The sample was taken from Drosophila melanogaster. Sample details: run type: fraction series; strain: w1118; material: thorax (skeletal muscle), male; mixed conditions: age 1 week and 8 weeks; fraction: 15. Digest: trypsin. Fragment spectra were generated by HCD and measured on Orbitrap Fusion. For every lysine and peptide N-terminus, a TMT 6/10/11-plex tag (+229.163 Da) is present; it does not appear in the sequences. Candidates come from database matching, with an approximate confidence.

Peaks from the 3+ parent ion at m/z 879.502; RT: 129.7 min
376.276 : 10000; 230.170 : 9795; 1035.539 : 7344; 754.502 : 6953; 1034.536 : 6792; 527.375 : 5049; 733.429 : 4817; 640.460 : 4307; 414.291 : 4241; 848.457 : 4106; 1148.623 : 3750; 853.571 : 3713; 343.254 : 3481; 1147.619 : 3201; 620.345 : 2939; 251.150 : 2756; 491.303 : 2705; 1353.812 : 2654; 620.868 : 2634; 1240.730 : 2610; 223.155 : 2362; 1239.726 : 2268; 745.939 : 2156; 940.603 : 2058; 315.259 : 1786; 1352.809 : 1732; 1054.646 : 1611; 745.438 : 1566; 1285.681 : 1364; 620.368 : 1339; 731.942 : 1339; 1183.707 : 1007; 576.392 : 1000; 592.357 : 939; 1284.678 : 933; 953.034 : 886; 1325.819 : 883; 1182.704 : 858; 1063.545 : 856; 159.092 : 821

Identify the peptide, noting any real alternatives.
LALLNVSNQGLHLWDIEDK
Confidence: 99%

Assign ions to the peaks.
159.092  imm. W
223.155  int. LH-CO
230.170  tag ion
251.150  int. LH
315.259  a1
343.254  b1
376.276  y1
414.291  b2
491.303  y2
527.375  b3
620.345  y3
640.460  b4
733.429  y4
745.438  b12++
745.939  b12++ iso1
754.502  b5
848.457  y5
853.571  b6
940.603  b7
1034.536  y6
1035.539  y6 iso1
1054.646  b8
1147.619  y7
1148.623  y7 iso1
1182.704  b9
1183.707  b9 iso1
1239.726  b10
1240.730  b10 iso1
1284.678  y8
1285.681  y8 iso1
1352.809  b11
1353.812  b11 iso1